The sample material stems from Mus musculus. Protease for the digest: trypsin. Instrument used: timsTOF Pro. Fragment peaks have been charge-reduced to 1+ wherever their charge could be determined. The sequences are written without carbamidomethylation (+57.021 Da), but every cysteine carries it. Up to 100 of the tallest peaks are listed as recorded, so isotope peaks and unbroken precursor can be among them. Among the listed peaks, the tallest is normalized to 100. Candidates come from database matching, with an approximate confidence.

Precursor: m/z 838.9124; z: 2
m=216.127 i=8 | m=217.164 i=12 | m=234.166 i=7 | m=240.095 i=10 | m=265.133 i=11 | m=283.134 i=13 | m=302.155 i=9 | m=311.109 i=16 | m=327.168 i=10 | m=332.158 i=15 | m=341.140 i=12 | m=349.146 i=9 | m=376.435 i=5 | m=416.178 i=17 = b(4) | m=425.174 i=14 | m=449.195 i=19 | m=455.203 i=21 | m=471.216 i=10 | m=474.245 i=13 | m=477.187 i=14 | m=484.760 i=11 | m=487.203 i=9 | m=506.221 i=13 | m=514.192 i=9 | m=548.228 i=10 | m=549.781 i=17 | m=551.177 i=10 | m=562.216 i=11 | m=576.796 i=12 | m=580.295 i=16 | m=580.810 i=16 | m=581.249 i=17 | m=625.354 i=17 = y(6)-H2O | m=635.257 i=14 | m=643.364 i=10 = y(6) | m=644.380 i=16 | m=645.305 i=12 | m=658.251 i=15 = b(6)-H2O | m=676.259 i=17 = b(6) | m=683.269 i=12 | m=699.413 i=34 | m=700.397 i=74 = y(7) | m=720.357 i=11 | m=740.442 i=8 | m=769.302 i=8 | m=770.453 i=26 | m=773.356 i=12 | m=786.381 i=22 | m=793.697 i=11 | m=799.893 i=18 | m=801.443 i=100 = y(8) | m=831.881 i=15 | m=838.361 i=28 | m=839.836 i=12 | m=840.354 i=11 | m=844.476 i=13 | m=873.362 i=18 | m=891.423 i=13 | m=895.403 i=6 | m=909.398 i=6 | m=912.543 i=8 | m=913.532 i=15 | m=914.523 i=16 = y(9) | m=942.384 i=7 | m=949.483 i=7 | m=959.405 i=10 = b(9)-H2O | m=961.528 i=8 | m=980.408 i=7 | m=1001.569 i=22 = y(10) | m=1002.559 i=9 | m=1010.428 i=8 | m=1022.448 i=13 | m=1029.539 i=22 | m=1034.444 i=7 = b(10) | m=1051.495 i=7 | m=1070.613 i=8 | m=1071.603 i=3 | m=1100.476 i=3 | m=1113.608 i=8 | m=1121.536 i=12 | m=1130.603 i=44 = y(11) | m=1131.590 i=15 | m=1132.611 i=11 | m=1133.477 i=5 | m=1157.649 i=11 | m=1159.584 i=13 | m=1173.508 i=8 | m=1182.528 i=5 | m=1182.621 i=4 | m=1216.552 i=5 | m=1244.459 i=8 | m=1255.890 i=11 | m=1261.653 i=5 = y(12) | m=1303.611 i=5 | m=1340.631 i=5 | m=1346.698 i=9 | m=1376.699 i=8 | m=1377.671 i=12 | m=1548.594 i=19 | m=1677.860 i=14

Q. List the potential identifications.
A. NSVDMESLTGPQAISK
Chance of being right: 0.99
Also possible: n/a

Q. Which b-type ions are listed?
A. b4, b6 and b10.

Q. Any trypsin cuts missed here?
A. No.

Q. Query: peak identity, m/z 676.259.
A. The signal at m/z 676.259 corresponds to b(6), namely the first 6 residues (NSVDME), charge 1+.

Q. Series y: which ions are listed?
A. y6, y7, y8, y9, y10, y11 and y12.